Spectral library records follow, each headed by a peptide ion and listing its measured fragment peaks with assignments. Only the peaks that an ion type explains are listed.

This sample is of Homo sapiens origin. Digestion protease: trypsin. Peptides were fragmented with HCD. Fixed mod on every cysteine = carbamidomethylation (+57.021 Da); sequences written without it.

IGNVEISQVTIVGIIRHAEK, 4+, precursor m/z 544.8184
147.1131	6	y1
172.0717	6	internal GN
187.1443	25	internal TI-CO
198.0869	5	internal SQ-H2O
201.1234	7	internal IS
215.1393	15	internal TI
216.0981	14	internal SQ
271.1397	6	internal GNV
285.1560	12	b3
347.1934	6	y3
356.2294	10	a4
384.2241	10	b4
400.1827	8	internal GNVE
462.2747	17	y8^2
495.2535	7	b5-H2O
496.2368	11	b5-NH3
511.8099	48	y9^2
513.2654	29	b5
568.3520	26	y10^2
609.3248	10	b6-NH3
609.8672	5	y11-H2O^2
618.8749	100	y11^2
626.3519	12	b6
640.3502	7	y5
668.4088	58	y12^2
723.9247	16	y13-NH3^2
732.4354	12	y13^2
753.4305	13	y6
767.4473	9	y14-NH3^2
775.9542	17	y14^2
824.4162	7	b8-NH3
841.4415	12	b8
923.5440	34	y8
1022.6132	29	y9
Estimated probability: 0.99

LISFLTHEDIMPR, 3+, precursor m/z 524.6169
102.0560	8	immonium E
104.0538	15	immonium M
110.0722	36	immonium H
120.0817	68	immonium F
175.1200	13	y1
199.1816	100	a2
201.1247	7	internal IS
207.1139	37	internal SF-CO
215.1397	9	internal LT
227.1767	19	b2
235.1087	32	internal SF
239.1144	8	internal TH
255.1463	8	y2-NH3
272.1737	15	y2
348.1936	9	internal ISF
403.2133	7	y3
449.2170	30	y7^2
499.7425	22	y8^2
516.3002	20	y4
556.2841	18	y9^2
629.8173	10	y10^2
631.3250	13	y5
664.3270	9	y11-H2O^2
673.3347	61	y11^2
729.8784	10	y12^2
760.3696	27	y6
897.4288	27	y7
998.4763	28	y8
1111.5658	7	y9
Estimated probability: 0.99

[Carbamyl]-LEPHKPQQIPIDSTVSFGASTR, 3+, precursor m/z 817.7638
120.0809	15	immonium F
129.1022	85	a1
157.0970	64	b1
175.1190	21	y1
183.1490	34	internal IP-CO
211.1438	25	internal IP
235.1187	11	internal PH
286.1393	19	b2
326.1709	27	internal PID
363.2138	13	internal PHK
467.2599	14	internal PQQI
491.2563	27	y5
520.2504	11	b4
638.3270	29	y6
648.3472	16	b5
716.3824	16	internal PHKPQQ
725.3582	88	y7
824.4278	52	y8
925.4737	16	y9
1012.5046	39	y10
1114.5997	43	b9
1127.5316	72	y11
1240.6100	14	y12
1337.6672	100	y13
Estimated probability: 0.99